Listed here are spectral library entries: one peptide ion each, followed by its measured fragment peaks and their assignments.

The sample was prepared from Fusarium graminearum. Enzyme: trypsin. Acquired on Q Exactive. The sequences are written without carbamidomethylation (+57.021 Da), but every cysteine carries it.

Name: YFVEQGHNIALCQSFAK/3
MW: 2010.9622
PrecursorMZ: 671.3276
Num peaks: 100
147.113 9 y1
167.093 3 int GH-CO
173.129 3
195.088 5 int GH
198.088 2
200.140 4 y2-H2O
201.124 5 y2-NH3
218.151 15 y2
219.150 7 int FV-CO
229.119 4 int VE
238.123 3
240.099 2 int EQ-H2O
247.145 3 int FV
252.109 3 int HN
258.108 2 int EQ
274.123 2 int LC
283.145 100 a2
289.097 6 int CQ
309.130 4 int GHN
311.140 38 b2
358.118 4 int CQS-H2O
365.222 9 y3
376.130 3 int CQS
406.184 3
410.208 3 b3
420.164 3
422.215 2 int GHNI
434.180 2
437.190 2 int QGHN
452.189 3 int EQGH
452.250 13 y4
488.222 3 b8²⁺
523.265 5
530.763 4
533.251 3
548.222 6
549.214 2
550.278 2
551.260 7
562.299 2 y5-H2O
563.286 5 y5-NH3
566.235 5
580.311 9 y5
604.281 2
620.283 2
644.828 7 y11²⁺
645.333 9 y11²⁺ M+1
651.318 2
656.325 2
661.307 4
665.302 16
673.342 4 y12²⁺
673.840 6 y12²⁺ M+1
679.315 4
723.319 2 y6-NH3
728.362 4 y13-H2O²⁺
728.863 11
732.343 3
733.342 4
737.363 5 y13²⁺
740.341 24 y6
750.379 6
751.367 3
761.363 2
778.387 10
779.377 5
784.378 3
792.885 9 y14-H2O²⁺
793.385 15 y14-H2O²⁺ M+1
801.891 9 y14²⁺
812.375 3
833.407 3
842.914 5 y15-NH3²⁺
845.431 2
849.427 8
851.424 22 y15²⁺
851.926 26 y15²⁺ M+1
853.426 22 y7
863.439 3
886.487 2
916.455 2
924.462 34 y8
962.510 7
963.501 3
975.429 3 b8
976.431 3 b8 M+1
996.496 4
1037.545 12 y9
1122.546 2
1135.554 2
1143.628 3
1151.592 19 y10
1159.560 3 b10
1288.646 3 y11
1305.655 2
1345.653 5
1346.672 6
1439.649 2
1456.688 2
1457.693 2
Confidence in the match: 0.99

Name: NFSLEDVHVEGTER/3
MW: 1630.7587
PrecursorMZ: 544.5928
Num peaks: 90
120.073 5
120.081 69 immonium F
129.066 2
129.102 8
130.052 1
130.056 2
130.065 22
158.093 4 y1-NH3
166.062 3
169.134 2
172.076 6
173.129 39 int SL-CO
175.087 20
175.119 19 y1
186.124 2
187.109 2
189.102 5
196.145 4
197.129 5
201.124 23 int SL
209.140 9 int VH-CO
215.140 3 int LE-CO
216.114 3
217.098 27 int FS-H2O
220.109 4
224.140 3
227.067 3
234.124 95 a2
235.107 4 int FS
237.135 18 int VH
243.134 3 int LE
245.094 20 b2-NH3
255.075 4
262.119 20 b2
290.115 5
304.162 3 y2
314.111 3
315.098 8
330.176 5
331.141 8 b3-H2O
336.205 5 int VHV
344.145 3 int EDV
348.166 2 int HVE-H2O
352.163 7 int DVH
358.164 11 int LED
366.181 4 int HVE
383.209 2
407.999 3
414.205 58 y7²⁺
427.187 6
435.199 4
445.195 18 int SLED
451.729 3
454.689 5
462.232 38 b4
463.740 29 y8²⁺
481.207 7 int EDVH
510.245 5
516.266 4
521.252 17 b9²⁺
533.244 10
573.263 6 b5-H2O
576.768 22 b10-H2O²⁺
580.273 4
585.775 35 b10²⁺
591.275 73 b5
594.293 5
602.244 4
642.321 16 y11²⁺
647.304 3
653.321 6
672.253 5
673.327 4
676.823 7 y12-H2O²⁺
681.321 10
685.833 34 y12²⁺
690.344 100 y6
779.015 3
780.391 6
810.379 5 y7-NH3
827.403 73 y7
909.440 4 y8-NH3
926.470 19 y8
1024.487 4
1041.503 25 b9
1043.478 4
1152.532 7 b10-H2O
1170.540 20 b10
1180.525 10
1533.947 3
Confidence in the match: 0.99